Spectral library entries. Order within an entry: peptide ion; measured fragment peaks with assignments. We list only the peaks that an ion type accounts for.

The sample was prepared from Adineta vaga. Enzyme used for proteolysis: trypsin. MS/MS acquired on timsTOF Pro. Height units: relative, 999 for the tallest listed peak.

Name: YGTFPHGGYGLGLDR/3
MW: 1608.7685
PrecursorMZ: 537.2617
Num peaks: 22
235.119 44 internal PH
403.228 83 y3
443.225 35 y4-NH3
460.251 461 y4
522.765 484 y10++
531.592 37 prec-NH3+++
562.293 347 y11-H2O++
571.293 891 y11++
573.332 107 y5
630.363 409 y6
644.825 238 y12++
686.847 54 y13-NH3++
695.358 153 y13++
714.858 248 y14-H2O++
723.862 999 y14++
789.365 43 a8
793.418 44 y7
817.361 82 b8
850.445 164 y8
907.462 718 y9
1044.527 208 y10
1141.575 194 y11
Confidence in the match: 99%

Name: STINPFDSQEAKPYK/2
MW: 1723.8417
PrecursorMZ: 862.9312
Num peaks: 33
284.162 290 b3-H2O
302.170 92 b3
310.179 110 y2
388.221 93 a4
398.207 202 b4-H2O
399.185 45 b4-NH3
407.231 999 y3
416.214 613 b4
474.200 95 internal NPFD
496.243 47 b5-NH3
535.326 215 y4
606.365 128 y5
655.328 793 y11++
660.339 96 b6
703.828 89 y12-NH3++
704.290 65 internal PFDSQE
712.349 766 y12++
735.404 233 y6
757.352 44 b7-H2O
758.344 43 b7-NH3
768.895 129 y13++
845.369 47 b8-NH3
853.918 113 prec-H2O++
854.423 486 prec-NH3++
932.480 79 y8-H2O
950.499 407 y8
1048.494 60 y9-NH3
1065.522 166 y9
1119.492 125 b10
1212.577 59 y10
1309.644 473 y11
1318.633 46 b12
1423.686 107 y12
Confidence in the match: 99%